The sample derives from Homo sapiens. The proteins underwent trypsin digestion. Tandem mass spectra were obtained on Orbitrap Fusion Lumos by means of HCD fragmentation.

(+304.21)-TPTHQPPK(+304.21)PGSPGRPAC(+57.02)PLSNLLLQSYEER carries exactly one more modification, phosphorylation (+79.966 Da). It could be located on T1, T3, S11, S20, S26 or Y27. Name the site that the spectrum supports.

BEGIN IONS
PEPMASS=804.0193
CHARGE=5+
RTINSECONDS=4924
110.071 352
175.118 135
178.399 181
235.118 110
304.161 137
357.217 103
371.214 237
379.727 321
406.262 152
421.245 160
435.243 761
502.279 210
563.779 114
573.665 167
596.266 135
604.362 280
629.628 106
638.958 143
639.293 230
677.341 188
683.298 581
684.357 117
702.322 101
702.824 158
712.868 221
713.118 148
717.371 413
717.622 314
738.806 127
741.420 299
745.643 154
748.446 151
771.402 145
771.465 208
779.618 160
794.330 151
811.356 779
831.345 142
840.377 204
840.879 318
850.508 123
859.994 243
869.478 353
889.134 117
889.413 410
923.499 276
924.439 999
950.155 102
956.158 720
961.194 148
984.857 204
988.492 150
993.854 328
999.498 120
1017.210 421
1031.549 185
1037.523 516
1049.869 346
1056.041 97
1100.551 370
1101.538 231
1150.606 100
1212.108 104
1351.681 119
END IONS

Ion evidence (b5²⁺ at 435.243, b5 at 869.478 and y25³⁺ at 1049.869) fits S11, not T3. b19³⁺ at 889.134, y19²⁺ at 1100.551 and y11 at 1351.681: consistent with S11, not with S20. Modification at S11 explains b5²⁺ at 435.243, b5 at 869.478 and y25³⁺ at 1049.869; modification at T1 does not. It is on S11, making the peptide (+304.21)-TPTHQPPK(+304.21)PGS(+79.97)PGRPAC(+57.02)PLSNLLLQSYEER.

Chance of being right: 99%
Ion assignments: 110.07 = H immonium; 175.12 = y1; 304.16 = y2; 371.21 = b4²⁺; 406.26 = b1; 435.24 = b5²⁺; 596.27 = y4; 604.36 = b3; 683.30 = y5; 741.42 = b4; 748.45 = b8²⁺; 794.33 = y6-NH3; 811.36 = y6; 859.99 = b11-H3PO4²⁺; 869.48 = b5; 889.13 = b19³⁺; 924.44 = y7; 956.16 = b21³⁺; 993.85 = b22³⁺; 1031.55 = b23³⁺; 1037.52 = y8; 1049.87 = y25³⁺; 1100.55 = y19²⁺; 1150.61 = y9; 1212.11 = y22-H3PO4²⁺; 1351.68 = y11